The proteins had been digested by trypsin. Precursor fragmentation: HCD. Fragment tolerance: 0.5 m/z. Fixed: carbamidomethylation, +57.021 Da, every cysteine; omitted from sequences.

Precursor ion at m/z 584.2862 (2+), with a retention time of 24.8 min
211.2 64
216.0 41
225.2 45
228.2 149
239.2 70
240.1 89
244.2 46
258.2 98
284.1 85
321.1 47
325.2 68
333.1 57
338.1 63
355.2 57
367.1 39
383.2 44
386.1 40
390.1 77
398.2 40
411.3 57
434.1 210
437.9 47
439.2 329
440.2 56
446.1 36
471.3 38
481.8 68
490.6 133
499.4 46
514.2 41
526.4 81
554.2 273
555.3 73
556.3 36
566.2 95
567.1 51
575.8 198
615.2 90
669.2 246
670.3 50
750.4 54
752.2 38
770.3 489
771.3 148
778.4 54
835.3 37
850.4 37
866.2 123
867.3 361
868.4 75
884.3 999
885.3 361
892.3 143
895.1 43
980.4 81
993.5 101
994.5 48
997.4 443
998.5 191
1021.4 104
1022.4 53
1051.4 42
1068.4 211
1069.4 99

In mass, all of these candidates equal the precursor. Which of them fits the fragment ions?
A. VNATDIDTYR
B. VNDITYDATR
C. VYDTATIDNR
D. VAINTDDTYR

D

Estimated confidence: very strong, 99%
Matched peaks: y7 = 884.3, y6 = 770.3, y8 = 997.4, y7-17 = 867.3, y7 13C = 885.3, y3 = 439.2, y4 = 554.2, y5 = 669.2, y9 = 1068.4, y8 13C = 998.5, y6 13C = 771.3, b9 = 993.5, y9 13C = 1069.4, b3 = 284.1, y8-17 = 980.4, y7-17 13C = 868.4, y4 13C = 555.3, y2 = 338.1, y3 13C = 440.2, y5 13C = 670.3, b9 13C = 994.5, y2-17 = 321.1, y9-17 = 1051.4, b4 = 398.2, a5 = 471.3, y6-18 = 752.2